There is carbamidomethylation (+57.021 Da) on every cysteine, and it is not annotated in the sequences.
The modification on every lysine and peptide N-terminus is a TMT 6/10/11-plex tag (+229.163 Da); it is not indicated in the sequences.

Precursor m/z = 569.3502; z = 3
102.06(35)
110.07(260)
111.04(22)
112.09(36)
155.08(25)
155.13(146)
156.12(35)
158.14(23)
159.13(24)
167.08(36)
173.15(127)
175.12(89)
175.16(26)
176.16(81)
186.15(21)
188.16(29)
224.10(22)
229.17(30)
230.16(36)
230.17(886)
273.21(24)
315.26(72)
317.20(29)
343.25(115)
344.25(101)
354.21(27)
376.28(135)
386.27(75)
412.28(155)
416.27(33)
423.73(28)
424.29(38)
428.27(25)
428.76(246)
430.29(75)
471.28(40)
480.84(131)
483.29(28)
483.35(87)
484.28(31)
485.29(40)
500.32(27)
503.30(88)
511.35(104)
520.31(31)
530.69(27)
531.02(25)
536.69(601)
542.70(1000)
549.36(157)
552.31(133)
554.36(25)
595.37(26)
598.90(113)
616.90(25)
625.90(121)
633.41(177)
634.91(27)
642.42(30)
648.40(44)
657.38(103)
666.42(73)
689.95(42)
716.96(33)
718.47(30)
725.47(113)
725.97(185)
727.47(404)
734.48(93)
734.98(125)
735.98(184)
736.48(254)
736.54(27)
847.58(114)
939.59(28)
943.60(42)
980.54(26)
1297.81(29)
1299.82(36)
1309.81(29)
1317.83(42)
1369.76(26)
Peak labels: 376.28 = y1, 847.58 = y3, 424.29 = y3 2+, 480.84 = y4 2+, 549.36 = y5 2+, 598.90 = y6 2+, 343.25 = b1, 633.41 = y7-H3PO4 2+, 412.28 = b2-H3PO4, 511.35 = b3-H3PO4, 648.40 = b4-H3PO4, 616.90 = b7-H3PO4 2+, 657.38 = b7-NH3 2+, 315.26 = a1, 536.69 = parent-H3PO4 3+, 110.07 = imm(H), 230.17 = cleaved tag
Sequences that fit:
1. LS[Phospho]VHINKK: 99%
Mods: phosphorylation on S2 | Formula: C66[13C]12H136N16[15N]3O20P | Calculated monoisotopic mass: 1705.0260 Da | From protein: Metabotropic glutamate receptor 5 (Grm5, Q3UVX5) | Protein's organism: Mus musculus | Measured neutral mass: 1705.029 Da | Residues the ladder does not order: N6-K7

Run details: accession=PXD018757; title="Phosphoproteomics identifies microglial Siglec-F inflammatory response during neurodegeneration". Sample species: Mus musculus. Sample conditions: method: TMT labelled, phosphopeptide enrichment, LC-MS/MS. The sample was digested using trypsin. Method used for fragmentation: HCD.